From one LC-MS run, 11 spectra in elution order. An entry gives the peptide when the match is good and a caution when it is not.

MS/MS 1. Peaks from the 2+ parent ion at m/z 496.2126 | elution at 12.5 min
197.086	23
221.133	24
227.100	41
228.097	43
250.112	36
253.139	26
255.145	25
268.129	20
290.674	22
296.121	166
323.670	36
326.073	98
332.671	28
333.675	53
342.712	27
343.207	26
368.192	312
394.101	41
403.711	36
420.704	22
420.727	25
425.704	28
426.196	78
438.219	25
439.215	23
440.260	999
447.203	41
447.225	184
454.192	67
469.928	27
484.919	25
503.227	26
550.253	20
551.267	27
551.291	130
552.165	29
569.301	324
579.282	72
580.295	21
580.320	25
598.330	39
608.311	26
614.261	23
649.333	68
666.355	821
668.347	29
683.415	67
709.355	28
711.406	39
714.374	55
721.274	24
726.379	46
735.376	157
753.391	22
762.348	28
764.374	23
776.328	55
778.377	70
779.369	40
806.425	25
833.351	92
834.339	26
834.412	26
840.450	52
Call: SAS[Phospho]PEPAPR - 99%
Theoretical neutral mass: 990.4172 Da; Intensity explained: 67%; Backbone bonds with an ion: 5 of 8; Protein: Rho guanine nucleotide exchange factor 15 (ARHGEF15, O94989); Taxon: Homo sapiens
Fragment matches:
197.086	23	?
221.133	24	?
227.100	41	PE internal
228.097	43	b3-H3PO4
250.112	36	?
253.139	26	?
255.145	25	y2-NH3
268.129	20	?
290.674	22	?
296.121	166	?
323.670	36	?
326.073	98	b3
332.671	28	?
333.675	53	?
342.712	27	?
343.207	26	y3
368.192	312	y7-H3PO4 2+
394.101	41	S[Phospho]PE internal
403.711	36	y8-H3PO4 2+
420.704	22	?
420.727	25	?
425.704	28	?
426.196	78	?
438.219	25	?
439.215	23	?
440.260	999	y4
447.203	41	?
447.225	184	prec-H3PO4 2+
454.192	67	b5-H3PO4
469.928	27	?
484.919	25	?
503.227	26	?
550.253	20	?
551.267	27	?
551.291	130	y5-H2O
552.165	29	b5
569.301	324	y5
579.282	72	?
580.295	21	?
580.320	25	?
598.330	39	?
608.311	26	?
614.261	23	?
649.333	68	y6-NH3
666.355	821	y6
668.347	29	?
683.415	67	?
709.355	28	?
711.406	39	?
714.374	55	?
721.274	24	?
726.379	46	?
735.376	157	y7-H3PO4
753.391	22	?
762.348	28	?
764.374	23	?
776.328	55	?
778.377	70	?
779.369	40	?
806.425	25	?
833.351	92	y7
834.339	26	?
834.412	26	?
840.450	52	?
Looks chimeric with: RKPDTIEVQQM[Oxidation]K [z=3] - b5 598.330, b6 711.406, y6 778.377, b7 840.450

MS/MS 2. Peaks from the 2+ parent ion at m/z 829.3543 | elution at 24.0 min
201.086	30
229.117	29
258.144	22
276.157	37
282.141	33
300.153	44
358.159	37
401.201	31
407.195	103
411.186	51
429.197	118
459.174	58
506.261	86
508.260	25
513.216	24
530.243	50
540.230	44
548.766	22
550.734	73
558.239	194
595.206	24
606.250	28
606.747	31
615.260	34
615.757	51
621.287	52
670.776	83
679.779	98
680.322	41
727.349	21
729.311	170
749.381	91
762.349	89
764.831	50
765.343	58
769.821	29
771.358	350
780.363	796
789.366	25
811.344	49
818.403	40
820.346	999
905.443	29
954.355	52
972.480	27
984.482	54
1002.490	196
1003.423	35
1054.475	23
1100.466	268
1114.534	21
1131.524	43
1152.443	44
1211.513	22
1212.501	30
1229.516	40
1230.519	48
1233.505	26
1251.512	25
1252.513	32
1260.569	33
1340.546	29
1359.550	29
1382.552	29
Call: EAVEEPSS[Phospho]KDVMEK - 75% or EAVEEPS[Phospho]SKDVMEK - 20%
Protein: Chromogranin-A (CHGA, P10645); Taxon: Homo sapiens
Fragment matches under the best match:
201.086	30	b2
229.117	29	VE internal
258.144	22	y2-H2O
276.157	37	y2
282.141	33	b3-H2O
300.153	44	b3
358.159	37	VEE internal
401.201	31	a4
407.195	103	y3
411.186	51	b4-H2O
429.197	118	b4
459.174	58	?
506.261	86	y4
508.260	25	?
513.216	24	?
530.243	50	a5
540.230	44	b5-H2O
548.766	22	?
550.734	73	y9 2+
558.239	194	b5
595.206	24	?
606.250	28	y10-H2O 2+
606.747	31	y10-NH3 2+
615.260	34	y10 2+
615.757	51	y10 2+ iso1
621.287	52	y5
670.776	83	y11-H2O 2+
679.779	98	y11 2+
680.322	41	y12-H3PO4 2+
727.349	21	?
729.311	170	y12 2+
749.381	91	y6
762.349	89	?
764.831	50	y13 2+
765.343	58	?
769.821	29	?
771.358	350	?
780.363	796	prec-H3PO4 2+
789.366	25	?
811.344	49	b8-H3PO4
818.403	40	y7-H3PO4
820.346	999	prec-H2O 2+
905.443	29	y8-H3PO4
954.355	52	?
972.480	27	?
984.482	54	?
1002.490	196	y9-H3PO4
1003.423	35	y8
1054.475	23	b10-H3PO4
1100.466	268	y9
1114.534	21	?
1131.524	43	y10-H3PO4
1152.443	44	b10
1211.513	22	y10-H2O
1212.501	30	?
1229.516	40	y10
1230.519	48	y10 iso1
1233.505	26	b11-H2O
1251.512	25	b11
1252.513	32	b11 iso1
1260.569	33	y11-H3PO4
1340.546	29	y11-H2O
1359.550	29	?
1382.552	29	b12

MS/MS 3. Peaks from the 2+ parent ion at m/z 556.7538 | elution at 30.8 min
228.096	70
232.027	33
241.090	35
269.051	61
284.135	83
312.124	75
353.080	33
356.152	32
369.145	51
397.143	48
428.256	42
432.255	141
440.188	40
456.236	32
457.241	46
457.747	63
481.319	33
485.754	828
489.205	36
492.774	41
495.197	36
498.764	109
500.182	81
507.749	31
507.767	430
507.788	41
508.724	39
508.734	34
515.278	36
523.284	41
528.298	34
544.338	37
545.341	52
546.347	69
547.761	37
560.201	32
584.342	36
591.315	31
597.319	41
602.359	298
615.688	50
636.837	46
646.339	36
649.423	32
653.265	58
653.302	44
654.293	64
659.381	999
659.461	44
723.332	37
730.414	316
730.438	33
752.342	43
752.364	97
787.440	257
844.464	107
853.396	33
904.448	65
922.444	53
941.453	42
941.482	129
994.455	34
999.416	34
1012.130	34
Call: TS[Phospho]GGAGGLGSLR - 80% or T[Phospho]SGGAGGLGSLR - 20%
Protein: Desmin (DES, P17661); Taxon: Homo sapiens
Fragment matches under the best match:
228.096	70	b3-H3PO4
232.027	33	?
241.090	35	?
269.051	61	b2
284.135	83	?
312.124	75	?
353.080	33	?
356.152	32	b5-H3PO4
369.145	51	?
397.143	48	?
428.256	42	?
432.255	141	y4
440.188	40	?
456.236	32	?
457.241	46	y11-H3PO4 2+
457.747	63	?
481.319	33	?
485.754	828	?
489.205	36	?
492.774	41	?
495.197	36	?
498.764	109	?
500.182	81	?
507.749	31	?
507.767	430	prec-H3PO4 2+
507.788	41	?
508.724	39	?
508.734	34	?
515.278	36	?
523.284	41	?
528.298	34	?
544.338	37	?
545.341	52	y5
546.347	69	?
547.761	37	?
560.201	32	?
584.342	36	y6-H2O
591.315	31	?
597.319	41	?
602.359	298	y6
615.688	50	?
636.837	46	?
646.339	36	?
649.423	32	?
653.265	58	?
653.302	44	?
654.293	64	?
659.381	999	y7
659.461	44	?
723.332	37	?
730.414	316	y8
730.438	33	?
752.342	43	?
752.364	97	?
787.440	257	y9
844.464	107	y10
853.396	33	?
904.448	65	?
922.444	53	?
941.453	42	?
941.482	129	?
994.455	34	?
999.416	34	?
1012.130	34	?

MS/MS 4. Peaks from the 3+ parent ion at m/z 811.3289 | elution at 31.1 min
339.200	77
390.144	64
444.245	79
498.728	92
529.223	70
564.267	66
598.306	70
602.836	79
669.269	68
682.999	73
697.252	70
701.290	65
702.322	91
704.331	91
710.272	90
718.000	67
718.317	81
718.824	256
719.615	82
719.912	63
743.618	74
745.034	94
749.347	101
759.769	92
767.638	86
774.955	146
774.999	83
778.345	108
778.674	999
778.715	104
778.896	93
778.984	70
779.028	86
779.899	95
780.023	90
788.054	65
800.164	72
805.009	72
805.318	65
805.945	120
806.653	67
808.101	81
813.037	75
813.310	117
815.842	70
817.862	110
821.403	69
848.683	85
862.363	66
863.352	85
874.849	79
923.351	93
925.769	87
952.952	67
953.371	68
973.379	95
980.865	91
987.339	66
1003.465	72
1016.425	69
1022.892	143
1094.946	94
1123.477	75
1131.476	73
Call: RES[Phospho]VASGDDRAEEDMDEAIEK - 30% or RESVAS[Phospho]GDDRAEEDMDEAIEK - 30%
Fragment matches under the best match:
339.200	77	?
390.144	64	?
444.245	79	?
498.728	92	?
529.223	70	?
564.267	66	?
598.306	70	?
602.836	79	?
669.269	68	?
682.999	73	?
697.252	70	?
701.290	65	?
702.322	91	?
704.331	91	?
710.272	90	?
718.000	67	?
718.317	81	y12 2+
718.824	256	?
719.615	82	?
719.912	63	?
743.618	74	?
745.034	94	?
749.347	101	?
759.769	92	?
767.638	86	?
774.955	146	?
774.999	83	?
778.345	108	?
778.674	999	prec-H3PO4 3+
778.715	104	?
778.896	93	?
778.984	70	?
779.028	86	?
779.899	95	?
780.023	90	?
788.054	65	?
800.164	72	?
805.009	72	?
805.318	65	prec-H2O 3+
805.945	120	?
806.653	67	?
808.101	81	?
813.037	75	?
813.310	117	?
815.842	70	b15-H3PO4 2+
817.862	110	?
821.403	69	?
848.683	85	?
862.363	66	?
863.352	85	?
874.849	79	?
923.351	93	?
925.769	87	?
952.952	67	?
953.371	68	?
973.379	95	b18-H3PO4 2+
980.865	91	?
987.339	66	?
1003.465	72	?
1016.425	69	?
1022.892	143	?
1094.946	94	?
1123.477	75	?
1131.476	73	?

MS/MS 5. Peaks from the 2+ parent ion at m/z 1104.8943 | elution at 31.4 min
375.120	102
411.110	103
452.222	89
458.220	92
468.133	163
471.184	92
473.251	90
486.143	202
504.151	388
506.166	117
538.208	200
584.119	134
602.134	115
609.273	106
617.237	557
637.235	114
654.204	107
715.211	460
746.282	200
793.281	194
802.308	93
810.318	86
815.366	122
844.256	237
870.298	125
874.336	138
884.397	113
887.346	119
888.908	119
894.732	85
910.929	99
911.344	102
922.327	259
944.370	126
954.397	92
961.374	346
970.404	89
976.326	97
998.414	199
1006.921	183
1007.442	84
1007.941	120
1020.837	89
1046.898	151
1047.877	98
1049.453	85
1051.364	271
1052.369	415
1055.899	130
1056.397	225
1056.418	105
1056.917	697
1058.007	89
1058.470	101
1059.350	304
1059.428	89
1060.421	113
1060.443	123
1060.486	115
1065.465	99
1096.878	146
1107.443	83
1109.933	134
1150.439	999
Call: IHSNS[Phospho]SSEEVSQELES[Phospho]DDG - 45% or IHSNSS[Phospho]SEEVSQELES[Phospho]DDG - 25% or IHSNSSS[Phospho]EEVSQELES[Phospho]DDG - 20% or IHS[Phospho]NSSSEEVSQELES[Phospho]DDG - 10%
Protein: PTB-containing, cubilin and LRP1-interacting protein (PID1, Q7Z2X4); Taxon: Homo sapiens
Fragment matches under the best match:
375.120	102	?
411.110	103	?
452.222	89	b4
458.220	92	SQEL internal
468.133	163	?
471.184	92	?
473.251	90	?
486.143	202	?
504.151	388	y5-H3PO4
506.166	117	?
538.208	200	?
584.119	134	y5-H2O
602.134	115	y5
609.273	106	?
617.237	557	y6-H3PO4
637.235	114	?
654.204	107	?
715.211	460	y6
746.282	200	y7-H3PO4
793.281	194	b7
802.308	93	?
810.318	86	?
815.366	122	?
844.256	237	y7
870.298	125	?
874.336	138	y8-H3PO4
884.397	113	?
887.346	119	?
888.908	119	?
894.732	85	?
910.929	99	?
911.344	102	?
922.327	259	b8
944.370	126	?
954.397	92	?
961.374	346	y9-H3PO4
970.404	89	?
976.326	97	?
998.414	199	?
1006.921	183	?
1007.442	84	?
1007.941	120	?
1020.837	89	?
1046.898	151	?
1047.877	98	?
1049.453	85	?
1051.364	271	b9
1052.369	415	?
1055.899	130	prec-H3PO4 2+
1056.397	225	prec-H3PO4 2+ iso1
1056.418	105	?
1056.917	697	?
1058.007	89	?
1058.470	101	?
1059.350	304	y9
1059.428	89	?
1060.421	113	?
1060.443	123	y10-H3PO4
1060.486	115	?
1065.465	99	?
1096.878	146	?
1107.443	83	?
1109.933	134	?
1150.439	999	b10

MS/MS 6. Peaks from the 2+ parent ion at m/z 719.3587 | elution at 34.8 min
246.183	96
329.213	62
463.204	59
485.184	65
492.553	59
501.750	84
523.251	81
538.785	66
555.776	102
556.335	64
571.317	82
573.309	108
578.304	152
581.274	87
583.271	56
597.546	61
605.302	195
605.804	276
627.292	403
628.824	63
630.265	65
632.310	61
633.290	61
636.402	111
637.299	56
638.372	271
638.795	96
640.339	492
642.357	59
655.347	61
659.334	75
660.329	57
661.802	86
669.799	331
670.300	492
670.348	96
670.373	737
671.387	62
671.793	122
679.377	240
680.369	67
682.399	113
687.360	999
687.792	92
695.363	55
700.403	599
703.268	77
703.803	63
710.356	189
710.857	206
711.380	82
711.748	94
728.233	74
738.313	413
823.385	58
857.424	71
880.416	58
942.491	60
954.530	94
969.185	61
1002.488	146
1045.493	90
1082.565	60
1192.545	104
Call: LDVSRS[Phospho]PPLM[Oxidation]VK - 98%
Theoretical neutral mass: 1436.7099 Da; Intensity explained: 49%; Backbone bonds with an ion: 6 of 11; Protein: Rho GTPase-activating protein 24 (ARHGAP24, Q8N264); Taxon: Homo sapiens
Fragment matches:
246.183	96	y2
329.213	62	?
463.204	59	?
485.184	65	?
492.553	59	?
501.750	84	?
523.251	81	b9 2+
538.785	66	?
555.776	102	y9 2+
556.335	64	?
571.317	82	b5
573.309	108	?
578.304	152	?
581.274	87	?
583.271	56	?
597.546	61	?
605.302	195	y10 2+
605.804	276	y10 2+ iso1
627.292	403	?
628.824	63	?
630.265	65	?
632.310	61	?
633.290	61	?
636.402	111	y6-CH4SO
637.299	56	b11-H2O 2+
638.372	271	?
638.795	96	?
640.339	492	b6-H3PO4
642.357	59	?
655.347	61	?
659.334	75	?
660.329	57	?
661.802	86	?
669.799	331	?
670.300	492	?
670.348	96	?
670.373	737	prec-H3PO4 2+
671.387	62	?
671.793	122	?
679.377	240	?
680.369	67	?
682.399	113	?
687.360	999	prec-CH4SO 2+
687.792	92	?
695.363	55	?
700.403	599	y6
703.268	77	?
703.803	63	?
710.356	189	prec-H2O 2+
710.857	206	prec-NH3 2+
711.380	82	?
711.748	94	?
728.233	74	?
738.313	413	b6
823.385	58	?
857.424	71	?
880.416	58	?
942.491	60	?
954.530	94	?
969.185	61	?
1002.488	146	?
1045.493	90	b9
1082.565	60	?
1192.545	104	b10

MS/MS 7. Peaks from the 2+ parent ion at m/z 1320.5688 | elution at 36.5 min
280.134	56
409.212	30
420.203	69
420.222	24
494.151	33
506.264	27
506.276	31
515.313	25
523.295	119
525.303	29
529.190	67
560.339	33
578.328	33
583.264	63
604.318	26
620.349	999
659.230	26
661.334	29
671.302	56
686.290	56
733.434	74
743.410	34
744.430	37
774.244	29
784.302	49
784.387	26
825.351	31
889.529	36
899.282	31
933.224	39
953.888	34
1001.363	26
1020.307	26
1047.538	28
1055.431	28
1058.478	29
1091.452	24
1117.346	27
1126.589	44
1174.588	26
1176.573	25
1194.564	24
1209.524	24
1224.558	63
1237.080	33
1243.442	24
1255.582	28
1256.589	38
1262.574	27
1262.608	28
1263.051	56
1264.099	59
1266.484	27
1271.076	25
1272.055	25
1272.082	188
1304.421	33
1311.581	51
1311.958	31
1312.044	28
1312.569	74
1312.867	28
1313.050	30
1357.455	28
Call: HAASYSS[Phospho]DSENQGSYSGVIPPPPGR - 30% or HAAS[Phospho]YSSDSENQGSYSGVIPPPPGR - 20% or HAASYS[Phospho]SDSENQGSYSGVIPPPPGR - 15% or HAASY[Phospho]SSDSENQGSYSGVIPPPPGR - 15%
Fragment matches under the best match:
280.134	56	b3
409.212	30	y4-NH3
420.203	69	?
420.222	24	?
494.151	33	?
506.264	27	?
506.276	31	y5-NH3
515.313	25	?
523.295	119	y5
525.303	29	?
529.190	67	?
560.339	33	?
578.328	33	?
583.264	63	?
604.318	26	?
620.349	999	y6
659.230	26	?
661.334	29	?
671.302	56	?
686.290	56	b7-H3PO4
733.434	74	y7
743.410	34	?
744.430	37	?
774.244	29	?
784.302	49	?
784.387	26	?
825.351	31	?
889.529	36	y9
899.282	31	b8
933.224	39	?
953.888	34	?
1001.363	26	?
1020.307	26	?
1047.538	28	?
1055.431	28	?
1058.478	29	?
1091.452	24	?
1117.346	27	?
1126.589	44	?
1174.588	26	?
1176.573	25	?
1194.564	24	?
1209.524	24	?
1224.558	63	?
1237.080	33	?
1243.442	24	?
1255.582	28	?
1256.589	38	?
1262.574	27	?
1262.608	28	?
1263.051	56	?
1264.099	59	?
1266.484	27	?
1271.076	25	?
1272.055	25	?
1272.082	188	?
1304.421	33	?
1311.581	51	prec-H2O 2+
1311.958	31	?
1312.044	28	prec-NH3 2+
1312.569	74	?
1312.867	28	?
1313.050	30	?
1357.455	28	b12

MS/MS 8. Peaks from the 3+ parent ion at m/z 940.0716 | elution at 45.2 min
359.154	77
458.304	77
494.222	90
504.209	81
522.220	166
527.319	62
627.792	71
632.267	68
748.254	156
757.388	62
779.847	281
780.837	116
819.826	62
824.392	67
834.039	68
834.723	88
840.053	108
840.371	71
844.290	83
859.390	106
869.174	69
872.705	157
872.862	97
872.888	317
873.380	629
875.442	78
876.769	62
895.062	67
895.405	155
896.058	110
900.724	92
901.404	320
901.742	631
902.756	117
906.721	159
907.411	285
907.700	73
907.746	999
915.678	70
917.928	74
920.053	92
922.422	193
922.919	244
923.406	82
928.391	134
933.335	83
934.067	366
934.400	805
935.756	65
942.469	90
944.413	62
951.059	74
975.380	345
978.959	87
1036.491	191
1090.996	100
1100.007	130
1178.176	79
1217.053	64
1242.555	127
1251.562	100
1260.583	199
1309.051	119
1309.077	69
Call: T[Phospho]TSSYQNLVWSDHSQELHS[Phospho]PTLK - 25% or TTSS[Phospho]YQNLVWSDHSQELHS[Phospho]PTLK - 25% or TTS[Phospho]SYQNLVWSDHSQELHS[Phospho]PTLK - 20% or TT[Phospho]SSYQNLVWSDHSQELHS[Phospho]PTLK - 15%
Protein: Protein POF1B (POF1B, Q8WVV4); Taxon: Homo sapiens
Fragment matches under the best match:
359.154	77	b4-H3PO4
458.304	77	?
494.222	90	?
504.209	81	?
522.220	166	b5-H3PO4
527.319	62	y5-H3PO4
627.792	71	?
632.267	68	?
748.254	156	b6
757.388	62	?
779.847	281	y13 2+
780.837	116	?
819.826	62	?
824.392	67	?
834.039	68	?
834.723	88	?
840.053	108	?
840.371	71	?
844.290	83	b7-H2O
859.390	106	?
869.174	69	?
872.705	157	?
872.862	97	?
872.888	317	y14 2+
873.380	629	?
875.442	78	y7
876.769	62	?
895.062	67	?
895.405	155	?
896.058	110	?
900.724	92	?
901.404	320	?
901.742	631	?
902.756	117	?
906.721	159	?
907.411	285	prec-H3PO4 3+
907.700	73	?
907.746	999	?
915.678	70	?
917.928	74	?
920.053	92	?
922.422	193	y15 2+
922.919	244	y15 2+ iso1
923.406	82	b16-H3PO4 2+
928.391	134	?
933.335	83	?
934.067	366	prec-H2O 3+
934.400	805	prec-NH3 3+
935.756	65	?
942.469	90	?
944.413	62	?
951.059	74	?
975.380	345	b8
978.959	87	y16 2+
1036.491	191	?
1090.996	100	?
1100.007	130	y18 2+
1178.176	79	?
1217.053	64	?
1242.555	127	?
1251.562	100	?
1260.583	199	?
1309.051	119	?
1309.077	69	?

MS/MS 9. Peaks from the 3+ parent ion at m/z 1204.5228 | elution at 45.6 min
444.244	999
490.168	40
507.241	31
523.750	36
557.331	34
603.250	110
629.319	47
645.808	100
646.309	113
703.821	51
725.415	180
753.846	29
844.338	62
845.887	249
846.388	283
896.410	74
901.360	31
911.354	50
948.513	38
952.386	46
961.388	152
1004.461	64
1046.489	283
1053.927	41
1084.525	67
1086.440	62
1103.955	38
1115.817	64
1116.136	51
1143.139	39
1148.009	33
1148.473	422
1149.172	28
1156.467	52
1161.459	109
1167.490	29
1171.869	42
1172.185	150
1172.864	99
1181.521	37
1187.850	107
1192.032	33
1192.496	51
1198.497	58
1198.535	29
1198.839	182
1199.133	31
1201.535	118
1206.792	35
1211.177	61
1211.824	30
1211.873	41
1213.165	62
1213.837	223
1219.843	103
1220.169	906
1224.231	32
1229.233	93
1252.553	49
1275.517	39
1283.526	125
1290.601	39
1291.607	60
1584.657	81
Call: DFC[Carbamidomethyl]VHGGAGGGAGSSGGSSSQTPSTDPFPGS[Phospho]PAIPAEK - 90%
Theoretical neutral mass: 3610.5308 Da; Intensity explained: 51%; Backbone bonds with an ion: 13 of 37; Protein: Integrator complex subunit 5 (INTS5, Q6P9B9); Taxon: Homo sapiens
Fragment matches:
444.244	999	y4
490.168	40	PGS[Phospho]PA internal
507.241	31	?
523.750	36	y10 2+
557.331	34	y5
603.250	110	PGS[Phospho]PAI internal
629.319	47	?
645.808	100	y12 2+
646.309	113	y12 2+ iso1
703.821	51	?
725.415	180	y7
753.846	29	y14 2+
844.338	62	b8
845.887	249	y16 2+
846.388	283	y16 2+ iso1
896.410	74	y17 2+
901.360	31	b9
911.354	50	?
948.513	38	y10-H3PO4
952.386	46	b22-H2O 2+
961.388	152	b22 2+
1004.461	64	?
1046.489	283	y10
1053.927	41	?
1084.525	67	?
1086.440	62	b12
1103.955	38	b25 2+
1115.817	64	?
1116.136	51	?
1143.139	39	?
1148.009	33	y23 2+
1148.473	422	?
1149.172	28	?
1156.467	52	?
1161.459	109	b26 2+
1167.490	29	?
1171.869	42	?
1172.185	150	?
1172.864	99	?
1181.521	37	?
1187.850	107	?
1192.032	33	?
1192.496	51	?
1198.497	58	?
1198.535	29	?
1198.839	182	prec-NH3 3+
1199.133	31	?
1201.535	118	?
1206.792	35	?
1211.177	61	?
1211.824	30	?
1211.873	41	?
1213.165	62	?
1213.837	223	?
1219.843	103	?
1220.169	906	?
1224.231	32	?
1229.233	93	?
1252.553	49	?
1275.517	39	?
1283.526	125	b28 2+
1290.601	39	y12
1291.607	60	y12 iso1
1584.657	81	b34 2+

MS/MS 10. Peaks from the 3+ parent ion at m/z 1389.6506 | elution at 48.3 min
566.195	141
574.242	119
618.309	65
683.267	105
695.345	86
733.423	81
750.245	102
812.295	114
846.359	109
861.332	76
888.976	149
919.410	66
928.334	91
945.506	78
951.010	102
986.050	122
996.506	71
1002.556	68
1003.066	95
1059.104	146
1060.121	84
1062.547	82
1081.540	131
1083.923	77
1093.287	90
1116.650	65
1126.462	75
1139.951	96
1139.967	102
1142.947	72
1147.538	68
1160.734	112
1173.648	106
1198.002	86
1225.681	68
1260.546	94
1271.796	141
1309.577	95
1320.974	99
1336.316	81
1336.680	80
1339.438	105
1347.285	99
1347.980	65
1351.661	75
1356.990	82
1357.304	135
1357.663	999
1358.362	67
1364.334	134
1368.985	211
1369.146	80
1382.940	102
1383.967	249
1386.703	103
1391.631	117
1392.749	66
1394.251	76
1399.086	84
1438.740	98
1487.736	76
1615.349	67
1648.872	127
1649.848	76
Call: GSYM[Oxidation]EVEDNRS[Phospho]QVETDDLILKPGVVHVIDVDRGEEK - 40% or GSYM[Oxidation]EVEDNRSQVET[Phospho]DDLILKPGVVHVIDVDRGEEK - 15% or GS[Phospho]YM[Oxidation]EVEDNRSQVETDDLILKPGVVHVIDVDRGEEK - 5%
Fragment matches under the best match:
566.195	141	b5-H2O
574.242	119	?
618.309	65	y5
683.267	105	b6
695.345	86	?
733.423	81	?
750.245	102	?
812.295	114	b7
846.359	109	?
861.332	76	?
888.976	149	y16 2+
919.410	66	?
928.334	91	?
945.506	78	y17 2+
951.010	102	?
986.050	122	?
996.506	71	?
1002.556	68	?
1003.066	95	?
1059.104	146	?
1060.121	84	?
1062.547	82	?
1081.540	131	?
1083.923	77	?
1093.287	90	?
1116.650	65	?
1126.462	75	?
1139.951	96	?
1139.967	102	?
1142.947	72	?
1147.538	68	?
1160.734	112	?
1173.648	106	y21 2+
1198.002	86	?
1225.681	68	?
1260.546	94	?
1271.796	141	?
1309.577	95	?
1320.974	99	?
1336.316	81	?
1336.680	80	?
1339.438	105	?
1347.285	99	?
1347.980	65	?
1351.661	75	?
1356.990	82	prec-H3PO4 3+
1357.304	135	?
1357.663	999	?
1358.362	67	?
1364.334	134	?
1368.985	211	?
1369.146	80	?
1382.940	102	?
1383.967	249	prec-NH3 3+
1386.703	103	?
1391.631	117	?
1392.749	66	?
1394.251	76	?
1399.086	84	?
1438.740	98	?
1487.736	76	?
1615.349	67	?
1648.872	127	y15
1649.848	76	?

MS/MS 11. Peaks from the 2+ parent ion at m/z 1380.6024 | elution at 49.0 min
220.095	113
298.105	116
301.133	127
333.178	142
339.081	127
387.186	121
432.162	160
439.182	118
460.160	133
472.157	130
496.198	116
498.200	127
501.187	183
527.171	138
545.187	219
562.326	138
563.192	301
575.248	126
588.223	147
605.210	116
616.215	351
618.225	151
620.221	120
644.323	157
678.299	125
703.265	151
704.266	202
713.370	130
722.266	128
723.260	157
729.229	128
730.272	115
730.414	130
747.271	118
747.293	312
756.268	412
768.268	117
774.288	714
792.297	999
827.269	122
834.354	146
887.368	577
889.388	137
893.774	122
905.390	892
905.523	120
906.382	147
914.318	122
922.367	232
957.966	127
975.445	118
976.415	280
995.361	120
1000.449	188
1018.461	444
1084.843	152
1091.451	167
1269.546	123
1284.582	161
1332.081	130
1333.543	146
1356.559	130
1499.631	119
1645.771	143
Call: DSGSDTASAIIPSTTPSVDSDDES[Phospho]VVK - 40% or DSGSDTASAIIPSTTPSVDS[Phospho]DDESVVK - 15%
Fragment matches under the best match:
220.095	113	?
298.105	116	?
301.133	127	?
333.178	142	?
339.081	127	?
387.186	121	PSTT internal
432.162	160	?
439.182	118	?
460.160	133	?
472.157	130	?
496.198	116	?
498.200	127	?
501.187	183	?
527.171	138	?
545.187	219	b6-H2O
562.326	138	?
563.192	301	b6
575.248	126	?
588.223	147	?
605.210	116	?
616.215	351	b7-H2O
618.225	151	?
620.221	120	?
644.323	157	?
678.299	125	?
703.265	151	?
704.266	202	?
713.370	130	?
722.266	128	?
723.260	157	?
729.229	128	?
730.272	115	?
730.414	130	?
747.271	118	?
747.293	312	?
756.268	412	?
768.268	117	?
774.288	714	b9-H2O
792.297	999	b9
827.269	122	?
834.354	146	?
887.368	577	b10-H2O
889.388	137	?
893.774	122	?
905.390	892	b10
905.523	120	?
906.382	147	?
914.318	122	?
922.367	232	?
957.966	127	?
975.445	118	?
976.415	280	?
995.361	120	?
1000.449	188	b11-H2O
1018.461	444	b11
1084.843	152	?
1091.451	167	?
1269.546	123	?
1284.582	161	?
1332.081	130	?
1333.543	146	?
1356.559	130	y12
1499.631	119	?
1645.771	143	?

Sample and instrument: The sample comes from Homo sapiens. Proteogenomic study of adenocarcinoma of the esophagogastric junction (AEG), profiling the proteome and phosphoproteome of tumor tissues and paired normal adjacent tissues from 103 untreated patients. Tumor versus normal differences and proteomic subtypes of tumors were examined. Digestion: trypsin. Measured on autoflex.